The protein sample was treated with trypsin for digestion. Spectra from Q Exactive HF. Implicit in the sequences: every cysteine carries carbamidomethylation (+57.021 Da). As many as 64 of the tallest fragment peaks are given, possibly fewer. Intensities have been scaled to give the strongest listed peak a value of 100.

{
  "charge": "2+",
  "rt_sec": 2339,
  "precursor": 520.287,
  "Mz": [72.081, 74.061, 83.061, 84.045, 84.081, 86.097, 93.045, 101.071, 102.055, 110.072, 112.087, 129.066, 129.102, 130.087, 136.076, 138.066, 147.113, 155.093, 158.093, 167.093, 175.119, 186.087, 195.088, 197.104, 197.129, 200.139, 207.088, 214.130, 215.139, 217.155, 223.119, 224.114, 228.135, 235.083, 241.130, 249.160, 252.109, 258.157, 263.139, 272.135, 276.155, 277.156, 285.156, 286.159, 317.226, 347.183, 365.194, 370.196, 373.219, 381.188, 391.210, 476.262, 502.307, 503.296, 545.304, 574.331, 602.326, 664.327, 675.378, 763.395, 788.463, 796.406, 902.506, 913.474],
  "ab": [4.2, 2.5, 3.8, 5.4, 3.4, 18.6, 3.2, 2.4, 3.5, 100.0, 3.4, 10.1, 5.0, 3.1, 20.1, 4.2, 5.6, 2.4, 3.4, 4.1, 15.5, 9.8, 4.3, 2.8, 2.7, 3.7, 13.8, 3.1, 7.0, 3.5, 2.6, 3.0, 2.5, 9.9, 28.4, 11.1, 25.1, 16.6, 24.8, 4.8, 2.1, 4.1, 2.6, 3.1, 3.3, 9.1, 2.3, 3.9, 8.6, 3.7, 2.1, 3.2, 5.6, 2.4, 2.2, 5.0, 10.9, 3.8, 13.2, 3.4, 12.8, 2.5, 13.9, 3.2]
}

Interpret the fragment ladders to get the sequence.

The neutral mass calculated from the precursor m/z 520.287 and charge 2+ is 1038.559 Da.

y series read C-terminus first; origin at water plus a proton (19.018):
y1 175.119: +156.101 = R
y? 503.296: +328.177 = a gap (residues unknown)
y? 574.331: +71.035 = A
y? 675.378: +101.047 = T
y? 788.463: +113.085 = L/I
y? 902.506: +114.043 = N
What remains between the final y ion and the whole peptide (MH+)? 137.06 = H

Beginning at a proton (1.007), read the b ions from the N-terminus:
b2 252.109: +251.102 = a gap (could be H + N, in either order)
b3 365.194: +113.085 = L/I

These steps get as far as HNLTA[328.177 Da]R, leaving the gaps open. Read L as L or I.

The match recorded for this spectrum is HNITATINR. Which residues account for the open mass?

- TIN: calculated 328.175, observed 328.177
Its calculated mass is 1038.557 Da, and the precursor gives 1038.559.

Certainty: very strong
Annotated peaks:
Imm-T 74.061
Imm-L/I 86.097
Imm-H 110.072
Imm-R-NH3 112.087
y1-NH3+ 158.093
y1+ 175.119
int(IT-H2O) 197.129
int(NI-CO) 200.139
int(IT) 215.139
a2+ 224.114
int(NI) 228.135
b2-NH3+ 235.083
b2+ 252.109
y2-NH3+ 272.135
b3-H2O+ 347.183
b3+ 365.194
y4+ 503.296
y5+ 574.331
y6+ 675.378
y7+ 788.463
y8+ 902.506